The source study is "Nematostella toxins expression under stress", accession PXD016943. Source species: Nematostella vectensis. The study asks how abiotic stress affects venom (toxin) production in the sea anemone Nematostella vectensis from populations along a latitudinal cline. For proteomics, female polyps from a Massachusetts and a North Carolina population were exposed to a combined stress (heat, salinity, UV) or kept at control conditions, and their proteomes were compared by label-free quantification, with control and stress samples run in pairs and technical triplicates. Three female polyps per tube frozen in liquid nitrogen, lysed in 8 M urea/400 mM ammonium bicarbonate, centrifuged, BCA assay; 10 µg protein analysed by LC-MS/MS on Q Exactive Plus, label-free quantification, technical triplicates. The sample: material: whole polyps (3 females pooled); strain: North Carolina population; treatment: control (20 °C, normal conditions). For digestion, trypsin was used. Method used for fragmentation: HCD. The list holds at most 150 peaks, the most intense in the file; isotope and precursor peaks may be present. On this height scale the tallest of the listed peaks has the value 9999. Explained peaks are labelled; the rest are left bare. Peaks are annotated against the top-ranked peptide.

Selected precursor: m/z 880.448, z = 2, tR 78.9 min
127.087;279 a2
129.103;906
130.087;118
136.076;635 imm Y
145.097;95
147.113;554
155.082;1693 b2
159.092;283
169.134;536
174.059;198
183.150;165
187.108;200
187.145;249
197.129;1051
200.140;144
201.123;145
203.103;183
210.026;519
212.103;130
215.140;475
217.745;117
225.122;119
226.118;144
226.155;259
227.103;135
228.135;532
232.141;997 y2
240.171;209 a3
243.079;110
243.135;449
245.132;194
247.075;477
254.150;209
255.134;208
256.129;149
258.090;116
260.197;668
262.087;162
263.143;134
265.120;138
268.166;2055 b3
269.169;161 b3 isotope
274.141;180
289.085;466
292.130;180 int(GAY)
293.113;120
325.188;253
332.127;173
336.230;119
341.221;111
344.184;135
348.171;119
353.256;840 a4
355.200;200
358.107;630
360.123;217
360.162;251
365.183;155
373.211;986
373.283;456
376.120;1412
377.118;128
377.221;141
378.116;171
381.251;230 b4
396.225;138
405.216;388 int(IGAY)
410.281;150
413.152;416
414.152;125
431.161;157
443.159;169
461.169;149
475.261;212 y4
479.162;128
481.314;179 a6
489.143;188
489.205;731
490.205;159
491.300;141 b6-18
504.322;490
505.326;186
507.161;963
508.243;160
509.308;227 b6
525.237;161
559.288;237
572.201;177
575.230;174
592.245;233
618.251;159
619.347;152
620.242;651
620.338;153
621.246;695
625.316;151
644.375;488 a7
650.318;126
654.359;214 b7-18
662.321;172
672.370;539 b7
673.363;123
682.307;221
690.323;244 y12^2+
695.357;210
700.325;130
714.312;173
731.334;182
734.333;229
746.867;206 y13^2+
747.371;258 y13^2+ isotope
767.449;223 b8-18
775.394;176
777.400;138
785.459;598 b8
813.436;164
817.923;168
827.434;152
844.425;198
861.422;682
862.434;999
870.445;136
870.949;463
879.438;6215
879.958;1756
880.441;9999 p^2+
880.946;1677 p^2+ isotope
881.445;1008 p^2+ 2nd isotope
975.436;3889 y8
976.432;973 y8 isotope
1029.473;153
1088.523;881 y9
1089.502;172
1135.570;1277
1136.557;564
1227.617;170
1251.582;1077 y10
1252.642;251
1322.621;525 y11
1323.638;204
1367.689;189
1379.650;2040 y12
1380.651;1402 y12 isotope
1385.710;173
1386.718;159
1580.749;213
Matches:
  GPLIGAYIPQC[Carbamidomethyl]DKDGR (99%)
Chemical formula: C76H122N22O24S
Explained intensity: 46%
Cleavages seen: 9 of 15
Species: Nematostella vectensis
Neutral mass: 1758.881 Da